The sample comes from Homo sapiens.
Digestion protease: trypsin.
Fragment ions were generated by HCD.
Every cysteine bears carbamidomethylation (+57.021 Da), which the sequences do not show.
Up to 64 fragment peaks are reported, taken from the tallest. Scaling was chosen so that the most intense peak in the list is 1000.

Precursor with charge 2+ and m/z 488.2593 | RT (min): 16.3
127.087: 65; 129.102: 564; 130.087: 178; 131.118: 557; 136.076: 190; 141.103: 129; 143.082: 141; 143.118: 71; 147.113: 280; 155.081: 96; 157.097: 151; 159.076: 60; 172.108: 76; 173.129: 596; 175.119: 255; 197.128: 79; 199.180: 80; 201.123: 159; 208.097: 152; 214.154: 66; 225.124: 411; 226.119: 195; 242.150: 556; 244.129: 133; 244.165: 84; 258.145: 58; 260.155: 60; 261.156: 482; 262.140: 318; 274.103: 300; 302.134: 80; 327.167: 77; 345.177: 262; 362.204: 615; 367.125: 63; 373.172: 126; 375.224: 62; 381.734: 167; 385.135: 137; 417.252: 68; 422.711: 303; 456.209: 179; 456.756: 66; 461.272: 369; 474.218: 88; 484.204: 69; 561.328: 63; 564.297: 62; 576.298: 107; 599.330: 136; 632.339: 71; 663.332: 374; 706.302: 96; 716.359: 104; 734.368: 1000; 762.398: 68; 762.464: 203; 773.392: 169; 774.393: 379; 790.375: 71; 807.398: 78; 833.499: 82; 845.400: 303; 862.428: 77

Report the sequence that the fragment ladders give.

The precursor's neutral mass is 974.504 Da, given m/z 488.2593 and charge 2+.

y ions: C-terminus first, starting mass water plus a proton (19.018):
y1 147.113: +128.095 = K
y2 261.156: +114.043 = N
y3 362.204: +101.048 = T
y4 461.272: +99.068 = V
y5 576.298: +115.026 = a gap consistent with D
y6 663.332: +87.034 = S
y7 734.368: +71.036 = A
y8 862.428: +128.060 = Q
Step from the final y ion to the whole peptide (MH+): 113.08 = L/I

That gives LQAS[115.026 Da]VTNK; these steps do not settle the rest. I and L are not distinguished.

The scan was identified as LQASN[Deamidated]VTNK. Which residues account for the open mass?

N[Deamidated] accounts for the 115.026 gap (calc. 115.027).
Total: 974.503 Da calculated, 974.504 Da from the precursor.

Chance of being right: 0.99
Labelled peaks: y1+ 147.113; y2+ 261.156; y3+ 362.204; y4+ 461.272; y5+ 576.298; y6+ 663.332; y7+ 734.368; y8+ 862.428; b2+ 242.150; y1-H2O+ 129.102; y1-NH3+ 130.087; y2-NH3+ 244.129; y3-NH3+ 345.177; y7-H2O+ 716.359; y8-NH3+ 845.400; y8-H2O++ 422.711; b2-NH3+ 225.124; a2+ 214.154; internal AS 159.076; internal VT-CO 173.129; internal VT 201.123; internal ASN[Deamidated] 274.103; internal SN[Deamidated]V 302.134; internal ASN[Deamidated]V 373.172